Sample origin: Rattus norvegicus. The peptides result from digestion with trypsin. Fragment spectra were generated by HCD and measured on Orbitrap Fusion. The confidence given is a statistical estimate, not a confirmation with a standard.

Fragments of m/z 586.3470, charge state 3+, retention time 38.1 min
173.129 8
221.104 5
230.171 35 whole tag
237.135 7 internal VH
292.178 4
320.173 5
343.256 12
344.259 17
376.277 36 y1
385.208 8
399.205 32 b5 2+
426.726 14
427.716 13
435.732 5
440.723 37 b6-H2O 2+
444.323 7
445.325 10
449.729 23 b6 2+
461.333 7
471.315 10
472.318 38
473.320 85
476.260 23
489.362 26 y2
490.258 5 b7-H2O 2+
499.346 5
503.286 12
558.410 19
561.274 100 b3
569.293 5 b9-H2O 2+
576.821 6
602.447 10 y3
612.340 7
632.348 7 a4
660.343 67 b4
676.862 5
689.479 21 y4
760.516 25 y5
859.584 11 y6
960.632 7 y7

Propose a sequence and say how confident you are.
1. [TMT6plex]-DTDVHTVASLLK[TMT6plex]: very strong

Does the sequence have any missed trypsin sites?
No missed sites.

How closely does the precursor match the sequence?
The error is +3.1 ppm relative to the theoretical m/z of 586.3452.

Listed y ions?
y1, y2, y3, y4, y5, y6 and y7.